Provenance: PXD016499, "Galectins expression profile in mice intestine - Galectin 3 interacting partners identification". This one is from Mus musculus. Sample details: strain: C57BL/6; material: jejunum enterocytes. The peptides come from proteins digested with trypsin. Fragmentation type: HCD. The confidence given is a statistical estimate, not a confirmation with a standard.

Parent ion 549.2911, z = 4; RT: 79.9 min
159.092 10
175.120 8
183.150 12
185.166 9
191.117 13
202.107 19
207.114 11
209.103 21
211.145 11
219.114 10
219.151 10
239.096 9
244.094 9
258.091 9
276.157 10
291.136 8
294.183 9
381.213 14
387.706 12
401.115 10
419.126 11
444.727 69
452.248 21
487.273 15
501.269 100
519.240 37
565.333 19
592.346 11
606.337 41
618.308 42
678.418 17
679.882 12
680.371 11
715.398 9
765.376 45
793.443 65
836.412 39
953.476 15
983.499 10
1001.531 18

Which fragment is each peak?
y2 at 276.157 | y4 at 519.240 | y5 at 618.308 | y6 at 765.376 | y7 at 836.412 | b2 at 209.103 | b7++ at 387.706 | b8++ at 444.727 | b9 at 1001.531 | b9++ at 501.269 | b11++ at 606.337 | internal PL-CO at 183.150 | internal AF-CO at 191.117 | internal PL at 211.145 | internal AF at 219.114 | internal NE at 244.094

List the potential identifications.
- HAFPLAHNLPLFAFVNEEK - confident

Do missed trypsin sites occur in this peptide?
Missed sites: 0.

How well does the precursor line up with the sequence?
Error in ppm: -0.8 (calculated m/z 549.2916).